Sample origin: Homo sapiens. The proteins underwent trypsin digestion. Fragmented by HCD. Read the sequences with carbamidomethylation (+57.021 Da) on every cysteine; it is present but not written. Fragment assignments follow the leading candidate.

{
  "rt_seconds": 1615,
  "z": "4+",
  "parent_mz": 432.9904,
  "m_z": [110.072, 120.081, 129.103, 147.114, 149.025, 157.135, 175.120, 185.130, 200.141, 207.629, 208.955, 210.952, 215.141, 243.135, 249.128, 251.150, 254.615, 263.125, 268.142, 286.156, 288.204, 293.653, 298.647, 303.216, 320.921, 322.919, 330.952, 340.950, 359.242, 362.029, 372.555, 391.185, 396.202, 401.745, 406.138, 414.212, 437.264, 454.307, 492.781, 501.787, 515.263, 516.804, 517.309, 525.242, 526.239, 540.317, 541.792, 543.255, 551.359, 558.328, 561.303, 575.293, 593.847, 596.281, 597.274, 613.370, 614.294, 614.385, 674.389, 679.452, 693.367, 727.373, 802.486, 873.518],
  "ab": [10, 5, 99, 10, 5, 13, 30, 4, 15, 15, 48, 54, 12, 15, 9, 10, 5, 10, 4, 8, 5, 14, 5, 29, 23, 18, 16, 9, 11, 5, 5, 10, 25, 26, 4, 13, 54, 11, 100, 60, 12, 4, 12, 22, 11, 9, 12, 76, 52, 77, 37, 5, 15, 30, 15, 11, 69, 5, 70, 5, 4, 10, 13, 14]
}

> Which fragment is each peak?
[(175.120, "y1 +R"), (303.216, "y2 +K"), (561.303, "y4 +EE"), (674.389, "y5 +L"), (802.486, "y6 +K"), (401.745, "y6 2+"), (873.518, "y7 +A"), (437.264, "y7 2+"), (501.787, "y8 2+ +E"), (558.328, "y9 2+ +L"), (372.555, "y9 3+"), (593.847, "y10 2+ +A"), (286.156, "b2 +ER"), (414.212, "b3 +Q"), (543.255, "b4 +E"), (614.294, "b5 +A"), (727.373, "b6 +L"), (207.629, "y3-H2O 2+"), (492.781, "y8-H2O 2+"), (268.142, "b2-H2O"), (396.202, "b3-H2O"), (525.242, "b4-H2O"), (263.125, "b4-H2O 2+"), (596.281, "b5-H2O"), (298.647, "b5-H2O 2+"), (515.263, "a4"), (157.135, "internal AL-CO"), (185.130, "internal AL"), (200.141, "internal AK"), (215.141, "internal LE-CO"), (243.135, "internal LE")]

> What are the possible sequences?
ERQEALEAKLEEKR
Confidence in the match: firm

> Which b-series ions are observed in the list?
b2, b3, b4, b5 and b6.

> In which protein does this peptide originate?
Chromatin assembly factor 1 subunit A (CHAF1A, Q13111), residues 410 to 423.

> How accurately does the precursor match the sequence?
That is an error of +9.2 ppm, since the calculated m/z is 432.9864.

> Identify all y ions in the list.
y1, y2, y4, y5, y6, y7, y8, y9 and y10.